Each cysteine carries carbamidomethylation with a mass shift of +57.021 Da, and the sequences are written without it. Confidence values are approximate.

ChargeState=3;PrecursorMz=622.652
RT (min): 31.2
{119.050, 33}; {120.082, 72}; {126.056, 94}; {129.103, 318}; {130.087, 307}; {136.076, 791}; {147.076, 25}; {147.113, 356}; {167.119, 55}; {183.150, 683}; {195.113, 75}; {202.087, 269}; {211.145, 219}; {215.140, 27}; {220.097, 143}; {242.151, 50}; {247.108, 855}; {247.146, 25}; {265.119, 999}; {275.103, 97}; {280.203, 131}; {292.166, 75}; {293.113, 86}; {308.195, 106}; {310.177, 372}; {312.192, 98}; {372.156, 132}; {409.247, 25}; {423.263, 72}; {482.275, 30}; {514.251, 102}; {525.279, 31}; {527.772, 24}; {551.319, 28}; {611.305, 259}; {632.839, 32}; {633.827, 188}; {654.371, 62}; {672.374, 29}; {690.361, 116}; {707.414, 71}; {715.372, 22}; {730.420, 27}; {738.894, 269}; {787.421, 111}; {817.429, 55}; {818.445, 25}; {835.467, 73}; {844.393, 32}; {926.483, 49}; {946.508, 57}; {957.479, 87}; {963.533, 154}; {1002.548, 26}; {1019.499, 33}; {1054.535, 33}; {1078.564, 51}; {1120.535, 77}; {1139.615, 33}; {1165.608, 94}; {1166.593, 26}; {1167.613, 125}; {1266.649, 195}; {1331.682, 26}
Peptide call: EYPPITSDQQRQLYK - 99%
Theoretical neutral mass: 1864.9319 Da
Bonds covered: 13 of 14
Protein: Occludin (OCLN, Q16625)
Location: 419-433
Taxon: Homo sapiens
Measured neutral mass: 1864.934 Da
Fragment matches: [(147.11, "y1 +K"), (310.18, "y2 +Y"), (423.26, "y3 +L"), (551.32, "y4 +Q"), (707.41, "y5 +R"), (835.47, "y6 +Q"), (963.53, "y7 +Q"), (482.28, "y7(2+)"), (1078.56, "y8 +D"), (1165.61, "y9 +S"), (1266.65, "y10 +T"), (633.83, "y10(2+)"), (690.36, "y11(2+) +I"), (738.89, "y12(2+) +P"), (787.42, "y13(2+) +P"), (525.28, "y13(3+)"), (293.11, "b2 +EY"), (129.10, "y1-H2O"), (130.09, "y1-NH3"), (292.17, "y2-H2O"), (147.08, "y2-NH3(2+)"), (818.45, "y6-NH3"), (946.51, "y7-NH3"), (275.10, "b2-H2O"), (372.16, "b3-H2O"), (265.12, "a2"), (167.12, "int PP-CO"), (183.15, "int PI-CO"), (195.11, "int PP"), (211.15, "int PI"), (215.14, "int IT"), (242.15, "int QL"), (308.20, "int PPI"), (312.19, "int PIT"), (409.25, "int PPIT"), (514.25, "int PITSD"), (611.31, "int PPITSD"), (136.08, "imm Y")]

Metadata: The sample material stems from Homo sapiens. The digestion used trypsin. MS2 fragmentation method: HCD.